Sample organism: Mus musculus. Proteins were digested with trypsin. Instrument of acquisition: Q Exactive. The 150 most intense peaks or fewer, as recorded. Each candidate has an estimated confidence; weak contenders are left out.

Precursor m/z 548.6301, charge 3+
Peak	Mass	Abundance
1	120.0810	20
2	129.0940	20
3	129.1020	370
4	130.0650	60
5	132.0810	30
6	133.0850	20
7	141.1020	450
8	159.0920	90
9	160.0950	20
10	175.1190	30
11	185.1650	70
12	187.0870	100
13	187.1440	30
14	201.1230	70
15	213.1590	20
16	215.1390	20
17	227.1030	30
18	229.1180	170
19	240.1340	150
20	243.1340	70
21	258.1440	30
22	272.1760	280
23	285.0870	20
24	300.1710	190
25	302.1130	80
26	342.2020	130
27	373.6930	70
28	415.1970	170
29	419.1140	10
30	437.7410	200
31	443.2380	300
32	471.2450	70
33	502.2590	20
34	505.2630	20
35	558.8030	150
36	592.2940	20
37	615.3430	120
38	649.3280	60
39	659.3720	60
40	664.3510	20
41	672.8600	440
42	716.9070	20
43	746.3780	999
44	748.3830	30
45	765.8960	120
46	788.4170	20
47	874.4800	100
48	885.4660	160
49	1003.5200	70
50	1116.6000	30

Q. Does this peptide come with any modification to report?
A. The answer is no.

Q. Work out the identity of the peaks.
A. 159.0920: immonium W; 160.0950: immonium W iso1; 175.1190: y1; 201.1230: int DI-CO; 215.1390: int LE-CO; 229.1180: int DI; 240.1340: int EK-H2O; 243.1340: int LE; 258.1440: int EK; 272.1760: a2; 300.1710: b2; 302.1130: int WD; 342.2020: int DIL; 373.6930: y8(2+); 415.1970: b3; 437.7410: y9(2+); 471.2450: int DILE; 502.2590: y10(2+); 558.8030: y11(2+); 615.3430: y12(2+); 649.3280: y7; 664.3510: b12(2+); 672.8600: y13(2+); 746.3780: y8; 765.8960: y14(2+); 874.4800: y9; 1003.5200: y10; 1116.6000: y11

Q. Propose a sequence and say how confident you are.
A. LWDILEKPGSSTAAR, probability 0.99